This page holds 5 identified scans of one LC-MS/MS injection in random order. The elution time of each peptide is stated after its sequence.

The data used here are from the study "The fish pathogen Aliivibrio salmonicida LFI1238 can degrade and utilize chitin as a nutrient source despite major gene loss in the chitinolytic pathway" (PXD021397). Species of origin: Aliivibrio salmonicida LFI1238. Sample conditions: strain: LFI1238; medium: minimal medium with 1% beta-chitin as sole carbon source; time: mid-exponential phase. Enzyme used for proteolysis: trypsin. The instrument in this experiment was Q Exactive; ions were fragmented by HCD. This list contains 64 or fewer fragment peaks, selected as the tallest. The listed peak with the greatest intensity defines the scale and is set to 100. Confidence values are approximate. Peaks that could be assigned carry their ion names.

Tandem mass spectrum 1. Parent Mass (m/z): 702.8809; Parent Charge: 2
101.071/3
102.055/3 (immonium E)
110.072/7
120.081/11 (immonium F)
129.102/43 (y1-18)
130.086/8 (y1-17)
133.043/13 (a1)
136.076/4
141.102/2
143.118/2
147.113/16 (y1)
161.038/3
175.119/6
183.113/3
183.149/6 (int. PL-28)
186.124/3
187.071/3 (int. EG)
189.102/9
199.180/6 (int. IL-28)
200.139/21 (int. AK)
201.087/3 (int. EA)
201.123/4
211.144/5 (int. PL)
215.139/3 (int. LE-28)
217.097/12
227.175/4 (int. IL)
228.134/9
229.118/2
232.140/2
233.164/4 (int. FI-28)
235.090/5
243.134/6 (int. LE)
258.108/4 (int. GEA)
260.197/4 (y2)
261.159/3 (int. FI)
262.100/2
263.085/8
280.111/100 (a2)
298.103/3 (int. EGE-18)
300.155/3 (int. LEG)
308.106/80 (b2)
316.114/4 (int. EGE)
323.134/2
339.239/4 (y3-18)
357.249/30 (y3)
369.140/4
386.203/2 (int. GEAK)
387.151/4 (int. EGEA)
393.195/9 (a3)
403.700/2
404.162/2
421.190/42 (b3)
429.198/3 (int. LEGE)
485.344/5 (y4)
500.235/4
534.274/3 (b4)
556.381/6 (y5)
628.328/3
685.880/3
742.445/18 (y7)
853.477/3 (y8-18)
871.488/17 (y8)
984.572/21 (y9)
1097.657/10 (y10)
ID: C[+57.0215]FILEGEAKPLK, 99%
Elution time: 25.6 minutes

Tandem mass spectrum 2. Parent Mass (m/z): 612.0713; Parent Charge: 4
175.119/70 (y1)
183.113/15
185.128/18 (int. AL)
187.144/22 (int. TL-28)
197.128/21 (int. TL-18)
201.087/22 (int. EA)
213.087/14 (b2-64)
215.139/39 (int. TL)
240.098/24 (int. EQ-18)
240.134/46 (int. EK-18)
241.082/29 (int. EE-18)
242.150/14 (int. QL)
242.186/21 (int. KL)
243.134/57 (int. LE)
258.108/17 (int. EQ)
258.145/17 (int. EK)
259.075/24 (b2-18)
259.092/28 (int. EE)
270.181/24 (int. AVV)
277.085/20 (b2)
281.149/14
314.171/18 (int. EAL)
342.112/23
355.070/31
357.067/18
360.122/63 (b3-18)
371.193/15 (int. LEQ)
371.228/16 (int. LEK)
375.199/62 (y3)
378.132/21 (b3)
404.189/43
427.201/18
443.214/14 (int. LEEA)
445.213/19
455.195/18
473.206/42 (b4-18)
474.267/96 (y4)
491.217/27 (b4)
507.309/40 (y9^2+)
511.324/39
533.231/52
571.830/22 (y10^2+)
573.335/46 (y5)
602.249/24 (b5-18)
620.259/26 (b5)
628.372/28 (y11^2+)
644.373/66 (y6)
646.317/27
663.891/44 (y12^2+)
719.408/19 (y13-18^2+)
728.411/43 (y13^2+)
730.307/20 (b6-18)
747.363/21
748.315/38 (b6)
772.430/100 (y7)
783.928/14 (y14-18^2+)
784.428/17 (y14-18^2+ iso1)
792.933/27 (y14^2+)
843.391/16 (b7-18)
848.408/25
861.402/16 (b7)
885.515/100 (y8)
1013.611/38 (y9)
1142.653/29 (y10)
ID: EM[+15.9949]TLEQLEEALEKLQAVVAER, 99%
Elution time: 67.2 minutes

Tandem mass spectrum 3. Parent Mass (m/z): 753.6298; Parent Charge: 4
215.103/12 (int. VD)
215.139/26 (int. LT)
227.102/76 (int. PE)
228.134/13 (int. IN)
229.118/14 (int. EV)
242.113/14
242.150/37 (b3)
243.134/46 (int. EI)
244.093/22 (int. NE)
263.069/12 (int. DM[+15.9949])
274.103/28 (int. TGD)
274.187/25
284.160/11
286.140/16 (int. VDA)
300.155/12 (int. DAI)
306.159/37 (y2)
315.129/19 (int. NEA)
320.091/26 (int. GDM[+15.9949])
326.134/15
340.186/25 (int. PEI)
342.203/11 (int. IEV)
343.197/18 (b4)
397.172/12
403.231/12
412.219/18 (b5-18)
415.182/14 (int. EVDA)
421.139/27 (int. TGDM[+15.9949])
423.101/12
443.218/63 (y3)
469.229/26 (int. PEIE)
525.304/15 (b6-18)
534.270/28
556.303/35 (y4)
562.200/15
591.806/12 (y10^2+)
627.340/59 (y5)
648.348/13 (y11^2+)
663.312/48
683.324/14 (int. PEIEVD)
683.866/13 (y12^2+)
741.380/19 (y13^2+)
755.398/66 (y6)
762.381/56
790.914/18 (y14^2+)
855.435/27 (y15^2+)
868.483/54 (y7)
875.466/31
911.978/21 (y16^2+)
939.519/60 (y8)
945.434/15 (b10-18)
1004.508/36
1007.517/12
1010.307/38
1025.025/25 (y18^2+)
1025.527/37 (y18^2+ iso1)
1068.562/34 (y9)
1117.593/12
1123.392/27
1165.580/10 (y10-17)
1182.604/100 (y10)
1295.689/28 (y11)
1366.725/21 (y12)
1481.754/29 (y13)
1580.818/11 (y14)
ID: GIATSLTGDM[+15.9949]PEIEVDAINEALQALHMR, 99%
Elution time: 66.7 minutes

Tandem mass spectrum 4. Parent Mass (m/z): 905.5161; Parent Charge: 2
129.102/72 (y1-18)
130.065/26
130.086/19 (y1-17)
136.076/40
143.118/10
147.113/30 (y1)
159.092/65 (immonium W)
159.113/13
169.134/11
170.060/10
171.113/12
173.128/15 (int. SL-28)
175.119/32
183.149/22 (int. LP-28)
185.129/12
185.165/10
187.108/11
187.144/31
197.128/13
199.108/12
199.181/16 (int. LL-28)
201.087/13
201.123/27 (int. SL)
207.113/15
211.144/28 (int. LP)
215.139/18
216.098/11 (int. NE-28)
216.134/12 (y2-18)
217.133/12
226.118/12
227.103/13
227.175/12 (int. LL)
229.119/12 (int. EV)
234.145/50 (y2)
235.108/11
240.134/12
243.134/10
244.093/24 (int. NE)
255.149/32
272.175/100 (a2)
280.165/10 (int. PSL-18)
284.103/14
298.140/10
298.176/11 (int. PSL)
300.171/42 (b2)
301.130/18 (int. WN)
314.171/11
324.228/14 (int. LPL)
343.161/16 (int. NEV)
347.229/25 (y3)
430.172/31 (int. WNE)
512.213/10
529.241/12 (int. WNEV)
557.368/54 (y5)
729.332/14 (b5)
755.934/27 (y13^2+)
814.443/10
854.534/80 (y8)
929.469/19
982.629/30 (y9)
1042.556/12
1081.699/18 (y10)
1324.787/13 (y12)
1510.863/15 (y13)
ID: WIWNEVKPSLPLLSK, 99%
Elution time: 50.2 minutes

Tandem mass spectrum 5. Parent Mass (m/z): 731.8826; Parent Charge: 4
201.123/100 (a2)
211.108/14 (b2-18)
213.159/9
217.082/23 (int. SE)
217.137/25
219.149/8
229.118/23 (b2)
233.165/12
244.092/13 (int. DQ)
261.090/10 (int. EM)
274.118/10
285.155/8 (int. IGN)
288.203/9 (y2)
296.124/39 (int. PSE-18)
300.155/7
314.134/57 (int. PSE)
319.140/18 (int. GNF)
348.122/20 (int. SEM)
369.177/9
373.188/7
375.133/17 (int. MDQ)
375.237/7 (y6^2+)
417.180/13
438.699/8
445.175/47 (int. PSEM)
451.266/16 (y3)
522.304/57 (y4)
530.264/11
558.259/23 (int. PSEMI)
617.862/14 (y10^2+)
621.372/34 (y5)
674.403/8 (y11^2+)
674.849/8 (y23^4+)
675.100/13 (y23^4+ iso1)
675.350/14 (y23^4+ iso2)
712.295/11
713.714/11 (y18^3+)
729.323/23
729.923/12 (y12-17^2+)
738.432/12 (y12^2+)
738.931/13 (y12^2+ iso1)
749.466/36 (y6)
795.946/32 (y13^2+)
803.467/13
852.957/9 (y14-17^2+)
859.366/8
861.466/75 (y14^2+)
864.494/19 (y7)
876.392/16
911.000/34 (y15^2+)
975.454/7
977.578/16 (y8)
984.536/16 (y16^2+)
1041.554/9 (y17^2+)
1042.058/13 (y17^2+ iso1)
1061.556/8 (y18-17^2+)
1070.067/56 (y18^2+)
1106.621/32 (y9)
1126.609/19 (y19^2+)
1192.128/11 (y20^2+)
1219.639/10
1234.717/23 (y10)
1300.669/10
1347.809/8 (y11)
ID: EVPSEMIGNFVMDQLKELDKVAYIR, 90%
Elution time: 66.1 minutes